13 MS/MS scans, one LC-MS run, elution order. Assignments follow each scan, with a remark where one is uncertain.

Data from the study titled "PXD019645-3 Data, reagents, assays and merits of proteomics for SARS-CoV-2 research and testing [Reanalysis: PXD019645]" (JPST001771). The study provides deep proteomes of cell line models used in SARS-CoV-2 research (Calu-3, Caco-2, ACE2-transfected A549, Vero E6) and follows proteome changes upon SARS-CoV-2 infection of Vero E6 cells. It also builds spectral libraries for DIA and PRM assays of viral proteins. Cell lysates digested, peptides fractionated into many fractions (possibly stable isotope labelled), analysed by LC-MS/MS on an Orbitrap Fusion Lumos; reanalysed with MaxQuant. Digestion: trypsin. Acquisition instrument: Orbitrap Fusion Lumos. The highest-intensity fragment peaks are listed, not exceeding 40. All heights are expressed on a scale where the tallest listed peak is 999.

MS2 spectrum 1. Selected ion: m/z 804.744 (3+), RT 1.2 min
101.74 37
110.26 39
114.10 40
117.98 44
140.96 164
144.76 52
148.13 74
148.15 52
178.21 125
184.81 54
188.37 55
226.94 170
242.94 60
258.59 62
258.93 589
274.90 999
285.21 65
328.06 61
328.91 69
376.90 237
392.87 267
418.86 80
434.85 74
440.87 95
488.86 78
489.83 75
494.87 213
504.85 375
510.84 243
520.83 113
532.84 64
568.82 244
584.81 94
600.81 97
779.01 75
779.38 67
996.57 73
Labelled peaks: none
ID: not identified

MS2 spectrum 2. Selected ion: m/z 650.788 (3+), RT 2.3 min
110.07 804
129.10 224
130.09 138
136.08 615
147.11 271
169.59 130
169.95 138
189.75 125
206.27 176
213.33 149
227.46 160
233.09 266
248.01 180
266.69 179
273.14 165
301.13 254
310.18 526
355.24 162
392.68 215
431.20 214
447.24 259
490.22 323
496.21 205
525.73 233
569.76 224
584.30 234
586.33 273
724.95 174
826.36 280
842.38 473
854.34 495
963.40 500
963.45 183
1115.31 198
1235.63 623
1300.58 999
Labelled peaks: none
ID: none found

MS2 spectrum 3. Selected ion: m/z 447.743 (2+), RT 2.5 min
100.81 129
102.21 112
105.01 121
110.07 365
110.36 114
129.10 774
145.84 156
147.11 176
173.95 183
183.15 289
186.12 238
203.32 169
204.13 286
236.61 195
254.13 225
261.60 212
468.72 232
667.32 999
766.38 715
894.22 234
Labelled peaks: none
ID: unassigned

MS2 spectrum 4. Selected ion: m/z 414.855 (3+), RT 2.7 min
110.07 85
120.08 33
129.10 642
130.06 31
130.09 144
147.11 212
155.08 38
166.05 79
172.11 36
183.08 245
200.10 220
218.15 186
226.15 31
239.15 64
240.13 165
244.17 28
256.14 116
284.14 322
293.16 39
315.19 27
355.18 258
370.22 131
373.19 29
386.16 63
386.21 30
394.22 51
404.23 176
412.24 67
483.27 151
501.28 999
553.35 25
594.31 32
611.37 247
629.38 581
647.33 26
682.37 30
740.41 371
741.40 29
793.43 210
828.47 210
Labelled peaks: none
ID: no peptide assigned

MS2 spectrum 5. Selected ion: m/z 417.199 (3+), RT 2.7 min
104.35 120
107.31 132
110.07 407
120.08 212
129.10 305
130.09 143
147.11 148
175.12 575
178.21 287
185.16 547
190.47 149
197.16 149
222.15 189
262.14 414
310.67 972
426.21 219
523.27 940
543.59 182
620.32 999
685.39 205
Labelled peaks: none
ID: no peptide assigned

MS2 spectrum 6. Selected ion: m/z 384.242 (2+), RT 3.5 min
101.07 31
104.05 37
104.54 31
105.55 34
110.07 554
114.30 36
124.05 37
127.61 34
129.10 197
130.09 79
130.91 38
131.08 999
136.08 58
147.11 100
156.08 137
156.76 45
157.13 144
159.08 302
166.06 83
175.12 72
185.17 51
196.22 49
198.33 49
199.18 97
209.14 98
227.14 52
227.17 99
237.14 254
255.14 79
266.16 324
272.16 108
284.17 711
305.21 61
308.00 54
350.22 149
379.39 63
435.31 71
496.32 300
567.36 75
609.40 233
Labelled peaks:
147.11	y1+ +K
284.17	y2+ +H
496.32	y4+ +LV
609.40	y5+ +L
305.21	y5++
159.08	b2+ +SA
272.16	b3+ +L
129.10	y1-H2O+
130.09	y1-NH3+
266.16	y2-H2O+
131.08	a2+
199.18	internal LL-CO
209.14	internal VH-CO
227.17	internal LL
237.14	internal VH
350.22	internal LVH
110.07	imm H
ID: SALLVHK - 0.30

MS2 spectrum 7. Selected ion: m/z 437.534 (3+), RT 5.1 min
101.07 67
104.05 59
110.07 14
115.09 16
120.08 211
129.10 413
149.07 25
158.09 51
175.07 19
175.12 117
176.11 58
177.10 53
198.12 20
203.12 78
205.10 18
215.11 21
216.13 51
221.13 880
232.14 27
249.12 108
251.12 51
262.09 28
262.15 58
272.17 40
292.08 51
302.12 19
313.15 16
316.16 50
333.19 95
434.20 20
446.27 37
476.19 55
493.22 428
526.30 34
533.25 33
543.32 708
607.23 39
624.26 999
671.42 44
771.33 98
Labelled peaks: none
ID: no peptide assigned

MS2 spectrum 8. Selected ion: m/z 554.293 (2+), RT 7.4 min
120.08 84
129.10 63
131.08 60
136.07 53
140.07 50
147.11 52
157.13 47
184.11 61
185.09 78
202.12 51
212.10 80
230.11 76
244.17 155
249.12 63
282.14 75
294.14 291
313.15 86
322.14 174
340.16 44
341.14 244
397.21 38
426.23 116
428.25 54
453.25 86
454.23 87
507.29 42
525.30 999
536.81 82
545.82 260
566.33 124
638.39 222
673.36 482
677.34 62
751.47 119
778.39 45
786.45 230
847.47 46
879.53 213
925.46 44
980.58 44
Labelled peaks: none
ID: none found

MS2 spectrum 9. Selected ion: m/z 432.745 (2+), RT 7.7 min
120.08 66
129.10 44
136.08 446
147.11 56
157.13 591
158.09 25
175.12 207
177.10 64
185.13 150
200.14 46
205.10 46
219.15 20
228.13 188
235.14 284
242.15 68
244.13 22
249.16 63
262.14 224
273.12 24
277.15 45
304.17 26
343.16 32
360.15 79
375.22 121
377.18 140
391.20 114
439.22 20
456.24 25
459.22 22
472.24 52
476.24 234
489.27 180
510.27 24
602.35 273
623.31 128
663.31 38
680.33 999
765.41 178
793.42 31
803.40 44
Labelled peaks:
147.11	y1+ +K
262.14	y2+ +D
375.22	y3+ +L
489.27	y4+ +N
602.35	y5+ +I
765.41	y6+ +Y
129.10	y1-H2O+
244.13	y2-H2O+
472.24	y4-NH3+
235.14	a2+
343.16	internal NLD
391.20	internal YIN
456.24	internal INLD
136.08	imm Y
ID: VYINLDK - 0.98
Chemical formula: C40H65N9O12 | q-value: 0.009

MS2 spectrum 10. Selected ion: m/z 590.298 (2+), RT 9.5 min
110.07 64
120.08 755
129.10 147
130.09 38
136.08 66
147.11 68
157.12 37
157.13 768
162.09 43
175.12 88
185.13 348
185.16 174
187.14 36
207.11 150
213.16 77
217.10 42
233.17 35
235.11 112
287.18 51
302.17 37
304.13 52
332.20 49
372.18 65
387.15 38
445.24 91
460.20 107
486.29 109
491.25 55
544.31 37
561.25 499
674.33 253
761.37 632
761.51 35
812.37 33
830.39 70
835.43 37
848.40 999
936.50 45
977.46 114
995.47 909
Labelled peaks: none
ID: no peptide assigned

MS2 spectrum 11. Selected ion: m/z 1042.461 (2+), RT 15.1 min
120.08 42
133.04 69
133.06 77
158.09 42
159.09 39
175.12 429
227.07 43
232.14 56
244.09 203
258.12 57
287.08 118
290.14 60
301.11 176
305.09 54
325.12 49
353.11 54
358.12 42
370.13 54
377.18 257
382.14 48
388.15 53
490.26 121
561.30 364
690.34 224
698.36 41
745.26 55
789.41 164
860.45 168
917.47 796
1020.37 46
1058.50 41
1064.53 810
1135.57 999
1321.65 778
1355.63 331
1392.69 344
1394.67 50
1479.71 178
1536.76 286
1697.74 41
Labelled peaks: none
ID: unassigned

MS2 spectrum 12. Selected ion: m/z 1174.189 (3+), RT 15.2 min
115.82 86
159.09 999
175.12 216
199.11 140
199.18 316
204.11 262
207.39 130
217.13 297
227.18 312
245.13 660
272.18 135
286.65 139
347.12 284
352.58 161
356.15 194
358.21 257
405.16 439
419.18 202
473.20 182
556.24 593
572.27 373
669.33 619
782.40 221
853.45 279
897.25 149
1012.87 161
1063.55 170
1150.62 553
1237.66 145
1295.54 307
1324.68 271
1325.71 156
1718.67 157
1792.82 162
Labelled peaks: none
ID: unknown

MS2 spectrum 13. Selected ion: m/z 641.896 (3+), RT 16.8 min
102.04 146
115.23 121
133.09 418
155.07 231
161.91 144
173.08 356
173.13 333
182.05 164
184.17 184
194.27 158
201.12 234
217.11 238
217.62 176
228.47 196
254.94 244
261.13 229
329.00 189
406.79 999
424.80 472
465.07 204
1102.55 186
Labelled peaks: none
ID: no reliable match